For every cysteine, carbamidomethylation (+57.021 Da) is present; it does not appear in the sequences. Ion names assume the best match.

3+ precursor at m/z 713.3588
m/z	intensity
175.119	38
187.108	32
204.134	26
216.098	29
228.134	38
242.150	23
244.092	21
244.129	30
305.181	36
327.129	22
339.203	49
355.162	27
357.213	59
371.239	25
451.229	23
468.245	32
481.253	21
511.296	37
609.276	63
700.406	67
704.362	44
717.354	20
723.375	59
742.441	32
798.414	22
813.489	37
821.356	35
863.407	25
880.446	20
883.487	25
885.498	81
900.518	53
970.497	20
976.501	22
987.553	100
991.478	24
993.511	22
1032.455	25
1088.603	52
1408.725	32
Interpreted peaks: y9 at 987.553 | y6 at 700.406 | b5 at 609.276 | b7-H3PO4 at 723.375 | y8 at 900.518 | y10 at 1088.603 | y1 at 175.119 | internal IN at 228.134 | b5-H3PO4 at 511.296 | y7 at 813.489 | b7 at 821.356 | internal DQ-CO at 216.098 | y8-NH3 at 883.487 | b9-H2O at 1032.455 | y18++ at 991.478 | internal DQ at 244.092
Leading candidate: RIS[Phospho]TAPDQTTSSINNIIAR (0.75); alternatively RIST[Phospho]APDQTTSSINNIIAR (0.20)
The fragments leave the site open.
Measured neutral mass: 2137.055 Da

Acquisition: The enzyme used for digestion was trypsin. The spectra were recorded on Orbitrap Fusion Lumos.